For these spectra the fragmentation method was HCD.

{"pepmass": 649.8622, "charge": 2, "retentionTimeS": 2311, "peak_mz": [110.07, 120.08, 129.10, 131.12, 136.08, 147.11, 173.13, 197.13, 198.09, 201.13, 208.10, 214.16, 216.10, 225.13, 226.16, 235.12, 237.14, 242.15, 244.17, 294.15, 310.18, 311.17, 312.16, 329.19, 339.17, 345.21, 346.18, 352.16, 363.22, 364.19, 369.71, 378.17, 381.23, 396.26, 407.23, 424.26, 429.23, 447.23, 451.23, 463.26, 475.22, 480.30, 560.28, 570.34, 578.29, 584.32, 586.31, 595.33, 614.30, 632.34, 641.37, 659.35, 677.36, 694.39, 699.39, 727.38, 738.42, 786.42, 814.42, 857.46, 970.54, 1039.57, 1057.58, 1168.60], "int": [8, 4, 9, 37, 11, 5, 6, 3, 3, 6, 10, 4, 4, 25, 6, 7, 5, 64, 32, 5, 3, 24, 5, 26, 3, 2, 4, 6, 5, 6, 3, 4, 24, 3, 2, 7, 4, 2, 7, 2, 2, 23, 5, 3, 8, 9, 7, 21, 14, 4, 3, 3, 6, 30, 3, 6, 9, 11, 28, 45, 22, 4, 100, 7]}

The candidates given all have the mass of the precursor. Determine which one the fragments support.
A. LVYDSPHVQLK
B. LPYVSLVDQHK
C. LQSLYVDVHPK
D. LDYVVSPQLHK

Answer: C
Matched b and y ion counts: 2 for A, 2 for B, 12 for C and 2 for D.

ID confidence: very strong
Identified fragments: imm H 110.07 | y1-H2O 129.10 | imm Y 136.08 | y1 147.11 | int(SL-CO) 173.13 | int(QS-H2O) 198.09 | int(SL) 201.13 | a2 214.16 | int(QS) 216.10 | b2-NH3 225.13 | y2-H2O 226.16 | int(HP) 235.12 | int(VH) 237.14 | b2 242.15 | y2 244.17 | b3-H2O 311.17 | b3-NH3 312.16 | b3 329.19 | int(SLY-H2O) 346.18 | int(DVH) 352.16 | y3-H2O 363.22 | int(SLY) 364.19 | int(YVD) 378.17 | y3 381.23 | b4-H2O 424.26 | y7++ 429.23 | int(VDVH) 451.23 | int(SLYV) 463.26 | y4 480.30 | y10-H2O++ 584.32 | y5 595.33 | y6-NH3 677.36 | y6 694.39 | y7 857.46 | y8 970.54 | y9-H2O 1039.57 | y9 1057.58 | y10-NH3 1168.60